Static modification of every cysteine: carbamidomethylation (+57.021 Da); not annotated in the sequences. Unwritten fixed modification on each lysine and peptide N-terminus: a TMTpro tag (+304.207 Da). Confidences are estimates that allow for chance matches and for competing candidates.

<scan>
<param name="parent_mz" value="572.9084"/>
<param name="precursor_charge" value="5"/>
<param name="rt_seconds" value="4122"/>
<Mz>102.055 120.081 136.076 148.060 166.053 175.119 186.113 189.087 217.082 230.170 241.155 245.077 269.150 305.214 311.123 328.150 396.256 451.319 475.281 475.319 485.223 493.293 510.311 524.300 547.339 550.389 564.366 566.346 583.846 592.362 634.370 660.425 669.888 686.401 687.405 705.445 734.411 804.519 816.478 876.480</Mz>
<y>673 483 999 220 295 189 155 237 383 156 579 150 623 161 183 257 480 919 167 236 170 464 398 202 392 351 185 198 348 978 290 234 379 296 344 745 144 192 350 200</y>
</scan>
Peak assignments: 175.119 -> y(1) | 396.256 -> y(4)++ | 510.311 -> y(6)++ | 583.846 -> y(7)++ | 634.370 -> y(8)++ | 669.888 -> y(9)++ | 734.411 -> y(10)++ | 493.293 -> b(2) | 592.362 -> b(3) | 705.445 -> b(4) | 804.519 -> b(5) | 475.281 -> b(2)-H2O | 564.366 -> a(3) | 102.055 -> imm. E | 120.081 -> imm. F | 305.214 -> intact tag
Proposed sequence: TSVLVSEEDEEATFVEPSKR (confidence 99%)
PTMs: only the fixed ones
Formula: C112[13C]14H204N26[15N]4O44
Error: +2.0 ppm
Matched intensity: 44%
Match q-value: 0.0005
Neutral mass: 2859.506 Da
Order not shown by the fragments: T1-S2, S6-E10, V15-E16, P17-K19

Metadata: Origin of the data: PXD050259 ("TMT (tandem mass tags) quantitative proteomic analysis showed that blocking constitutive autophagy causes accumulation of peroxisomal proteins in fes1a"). The origin of the sample is Arabidopsis thaliana. For digestion, trypsin was used. The spectra come from Q Exactive HF, and fragmentation was by HCD.